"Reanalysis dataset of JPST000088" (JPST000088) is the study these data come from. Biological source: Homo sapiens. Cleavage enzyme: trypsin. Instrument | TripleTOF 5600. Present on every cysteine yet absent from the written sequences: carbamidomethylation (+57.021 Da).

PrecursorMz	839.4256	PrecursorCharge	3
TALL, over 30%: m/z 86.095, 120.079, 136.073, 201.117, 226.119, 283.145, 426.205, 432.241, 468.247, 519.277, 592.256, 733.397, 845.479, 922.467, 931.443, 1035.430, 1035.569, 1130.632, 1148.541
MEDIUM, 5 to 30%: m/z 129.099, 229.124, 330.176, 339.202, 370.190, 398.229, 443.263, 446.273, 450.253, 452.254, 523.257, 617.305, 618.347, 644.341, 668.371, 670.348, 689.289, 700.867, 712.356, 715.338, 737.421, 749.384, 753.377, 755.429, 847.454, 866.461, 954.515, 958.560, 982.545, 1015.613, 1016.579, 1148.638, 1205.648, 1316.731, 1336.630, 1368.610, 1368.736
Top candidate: LAVVHESEGLLGYIYCDFFQR 0.90
Modified residues: only the fixed ones | Calculated monoisotopic mass: 2515.2206 Da | Precursor error: +13.7 ppm | Share of listed intensity explained: 35% | Protein: Mitochondrial intermediate peptidase (MIPEP, Q99797) | Location: 420-440 | Organism: Homo sapiens | Precursor neutral mass: 2515.255 Da
Peak annotations: 86.095 immonium L/I, 120.079 immonium F, 136.073 immonium Y, 432.241 y3-H2O, 450.253 y3, 712.356 y5, 922.467 b9, 1035.430 y7, 1035.569 b10, 1130.632 b11-H2O, 1148.541 y8, 1148.638 b11, 1205.648 b12, 1368.610 y10, 1368.736 b13